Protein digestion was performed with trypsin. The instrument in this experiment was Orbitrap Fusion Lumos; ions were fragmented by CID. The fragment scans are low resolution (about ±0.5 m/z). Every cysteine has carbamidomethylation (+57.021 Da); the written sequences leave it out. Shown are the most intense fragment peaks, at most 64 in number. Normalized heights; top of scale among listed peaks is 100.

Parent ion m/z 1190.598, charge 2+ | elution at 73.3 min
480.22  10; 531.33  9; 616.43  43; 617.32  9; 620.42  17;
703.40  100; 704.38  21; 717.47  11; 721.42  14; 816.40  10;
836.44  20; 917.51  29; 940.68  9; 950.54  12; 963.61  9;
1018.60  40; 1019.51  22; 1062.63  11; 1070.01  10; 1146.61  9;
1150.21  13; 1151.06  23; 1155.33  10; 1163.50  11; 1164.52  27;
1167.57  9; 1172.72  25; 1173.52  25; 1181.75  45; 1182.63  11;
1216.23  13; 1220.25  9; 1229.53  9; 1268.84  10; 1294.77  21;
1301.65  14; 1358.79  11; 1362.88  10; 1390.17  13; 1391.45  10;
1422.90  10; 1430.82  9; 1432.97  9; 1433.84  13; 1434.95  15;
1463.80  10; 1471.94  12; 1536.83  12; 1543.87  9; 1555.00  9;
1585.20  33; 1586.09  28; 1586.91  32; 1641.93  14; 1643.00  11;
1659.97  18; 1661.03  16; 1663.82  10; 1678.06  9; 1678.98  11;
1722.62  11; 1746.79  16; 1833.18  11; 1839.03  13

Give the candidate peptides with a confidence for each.
SVGLSVDWNQLYTTISPESQR (confidence 99%)

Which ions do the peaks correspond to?
616.43: y5, 703.40: y6, 917.51: y8, 1018.60: y9, 1294.77: y11, 1422.90: y12, 1536.83: y13, 1362.88: b12, 1463.80: b13, 1678.06: b15, 1659.97: b15-H2O, 816.40: y7 or a8, 617.32: y5 13C, 704.38: y6 13C, 1019.51: y9 13C, 1661.03: b15-H2O 13C, 1678.98: b15 13C

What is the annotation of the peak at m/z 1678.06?
m/z 1678.06 is due to b15, that is, the first 15 residues (SVGLSVDWNQLYTTI), charge 1+.

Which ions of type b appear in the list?
b12, b13 and b15.

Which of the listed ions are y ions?
y5, y6, y8, y9, y11, y12 and y13.